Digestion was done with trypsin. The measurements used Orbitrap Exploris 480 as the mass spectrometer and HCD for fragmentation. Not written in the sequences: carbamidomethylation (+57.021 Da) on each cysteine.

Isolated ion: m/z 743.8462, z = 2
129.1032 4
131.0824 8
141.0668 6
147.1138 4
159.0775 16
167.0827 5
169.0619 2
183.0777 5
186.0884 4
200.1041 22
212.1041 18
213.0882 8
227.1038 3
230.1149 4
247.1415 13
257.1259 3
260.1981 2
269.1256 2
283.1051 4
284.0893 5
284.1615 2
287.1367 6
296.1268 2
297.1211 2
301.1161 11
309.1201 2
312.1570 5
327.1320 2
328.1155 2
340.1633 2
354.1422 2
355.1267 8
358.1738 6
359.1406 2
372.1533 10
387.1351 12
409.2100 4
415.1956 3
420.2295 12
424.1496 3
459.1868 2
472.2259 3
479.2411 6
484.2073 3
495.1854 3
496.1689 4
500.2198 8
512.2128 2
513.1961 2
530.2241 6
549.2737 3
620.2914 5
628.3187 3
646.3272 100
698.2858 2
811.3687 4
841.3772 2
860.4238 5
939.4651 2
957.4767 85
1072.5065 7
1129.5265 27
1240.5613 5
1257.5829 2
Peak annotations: 129.1032 [y(1)-H2O]; 131.0824 [a(2)]; 141.0668 [b(2)-H2O]; 147.1138 [y(1)]; 159.0775 [b(2)]; 186.0884 [int QG]; 200.1041 [int AQ]; 212.1041 [b(3)-H2O]; 213.0882 [int DP]; 227.1038 [int PE]; 230.1149 [b(3)]; 257.1259 [int AQG]; 260.1981 [y(2)]; 269.1256 [int SAQ-H2O]; 287.1367 [int SAQ]; 301.1161 [int QGD]; 312.1570 [int PDV]; 328.1155 [int DPD]; 340.1633 [b(4)-H2O]; 358.1738 [b(4)]; 372.1533 [int AQGD]; 387.1351 [int PEC]; 409.2100 [int PDVP]; 415.1956 [b(5)]; 420.2295 [y(3)]; 479.2411 [y(8)^2+]; 500.2198 [int PECL]; 512.2128 [b(6)-H2O]; 513.1961 [b(6)-NH3]; 530.2241 [b(6)]; 549.2737 [y(4)]; 620.2914 [y(11)-H2O^2+]; 628.3187 [y(5)-H2O]; 646.3272 [y(5)]; 698.2858 [int PDVPEC]; 841.3772 [b(9)]; 860.4238 [y(7)]; 939.4651 [y(8)-H2O]; 957.4767 [y(8)]; 1072.5065 [y(9)]; 1129.5265 [y(10)]; 1240.5613 [y(11)-NH3]; 1257.5829 [y(11)]
Candidates:
  ASAQGDPDVPECLK (confidence 99%)
Chemical formula: C61H99N17O24S
Error: +0.6 ppm
Matched intensity: 86%
Bond coverage: 11 of 13
Precursor neutral mass: 1485.678 Da
Order not fixed by the main ion series: A1-S2, D8-V9